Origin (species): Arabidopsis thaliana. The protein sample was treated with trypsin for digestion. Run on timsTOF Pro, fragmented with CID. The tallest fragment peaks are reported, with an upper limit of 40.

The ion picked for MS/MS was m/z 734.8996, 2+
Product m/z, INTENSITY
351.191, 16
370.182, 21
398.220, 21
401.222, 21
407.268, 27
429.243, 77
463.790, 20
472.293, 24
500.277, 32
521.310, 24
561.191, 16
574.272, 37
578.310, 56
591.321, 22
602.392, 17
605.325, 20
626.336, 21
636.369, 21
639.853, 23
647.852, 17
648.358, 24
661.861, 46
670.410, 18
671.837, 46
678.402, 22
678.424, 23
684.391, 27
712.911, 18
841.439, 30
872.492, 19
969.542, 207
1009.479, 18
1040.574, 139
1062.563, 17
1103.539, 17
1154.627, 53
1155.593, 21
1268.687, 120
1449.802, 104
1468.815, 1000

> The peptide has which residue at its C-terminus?
Lysine [K].

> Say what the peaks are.
y3 +FIK at 407.268, y5 +RD at 678.402, y7 +GH at 872.492, y8 +P at 969.542, y9 +A at 1040.574, y10 +D at 1155.593, y10++ at 578.310, y11 +I at 1268.687, y12++ +V at 684.391, b4 at 429.243, b5 +A at 500.277, b10 at 1062.563, b12++ +FI at 661.861, y11-NH3++ at 626.336, precursor at 1468.815, int GHR at 351.191

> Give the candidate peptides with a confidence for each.
TVIDAPGHRDFIK
How sure: very high, 99%

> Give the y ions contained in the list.
y3, y5, y7, y8, y9, y10, y11 and y12.

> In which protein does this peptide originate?
Elongation factor 1-alpha 1 (A1, P0DH99), residues 88 to 100; number of other genes with the same peptide: 2.

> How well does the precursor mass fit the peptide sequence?
Calc. m/z 734.8990, error +0.8 ppm.